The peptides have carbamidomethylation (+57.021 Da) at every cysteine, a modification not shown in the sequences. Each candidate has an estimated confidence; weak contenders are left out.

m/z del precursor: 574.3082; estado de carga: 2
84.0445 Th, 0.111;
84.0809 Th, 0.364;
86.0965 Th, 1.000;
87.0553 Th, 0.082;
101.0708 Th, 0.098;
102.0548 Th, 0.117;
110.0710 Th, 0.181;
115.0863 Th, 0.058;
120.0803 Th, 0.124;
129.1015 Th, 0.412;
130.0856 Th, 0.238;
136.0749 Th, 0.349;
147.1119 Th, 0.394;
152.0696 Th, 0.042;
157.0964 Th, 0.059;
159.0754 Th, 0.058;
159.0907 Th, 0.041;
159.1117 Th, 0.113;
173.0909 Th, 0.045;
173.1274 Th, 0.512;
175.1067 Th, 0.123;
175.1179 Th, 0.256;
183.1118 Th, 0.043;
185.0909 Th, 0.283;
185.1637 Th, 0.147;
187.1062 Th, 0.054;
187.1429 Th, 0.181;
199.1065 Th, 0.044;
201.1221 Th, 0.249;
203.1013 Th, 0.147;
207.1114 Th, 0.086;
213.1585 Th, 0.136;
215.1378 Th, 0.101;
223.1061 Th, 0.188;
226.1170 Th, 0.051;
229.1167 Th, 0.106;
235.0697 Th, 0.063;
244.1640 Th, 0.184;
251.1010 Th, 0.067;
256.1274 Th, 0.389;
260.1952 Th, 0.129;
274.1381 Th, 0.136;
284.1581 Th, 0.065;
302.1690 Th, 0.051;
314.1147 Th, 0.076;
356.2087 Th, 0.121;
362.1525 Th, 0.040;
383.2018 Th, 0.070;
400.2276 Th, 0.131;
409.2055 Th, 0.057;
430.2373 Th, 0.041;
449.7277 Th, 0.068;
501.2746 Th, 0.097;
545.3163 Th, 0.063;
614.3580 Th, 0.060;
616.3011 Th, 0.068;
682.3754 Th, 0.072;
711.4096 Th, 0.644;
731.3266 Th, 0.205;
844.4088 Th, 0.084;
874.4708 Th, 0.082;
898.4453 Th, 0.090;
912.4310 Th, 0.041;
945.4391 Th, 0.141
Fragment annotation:
y1: 175.1179
y3: 400.2276
y5: 614.3580
y6: 711.4096
y6^2: 356.2087
y7: 874.4708
b2: 203.1013
b3: 274.1381
y3-17: 383.2018
b2-18: 185.0909
b3-18: 256.1274
a2: 175.1067
imm. Q-17: 84.0445
imm. L/I: 86.0965
imm. Q: 101.0708
imm. Y: 136.0749
Interpretation: TTAYPTIPQR
Certainty: very strong
Modified residues: none; Monoisotopic mass: 1146.6033 Da; Intensity explained: 40%; Cleavages seen: 6 of 9; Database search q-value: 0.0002; Source protein: Zinc finger CCCH domain-containing protein 14 (zc3h14, A0A671V9Q2); Protein positions: 324-333; Organism: Sparus aurata

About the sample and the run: Origin (species): Sparus aurata. Digestion protease: trypsin. Acquired on Q Exactive.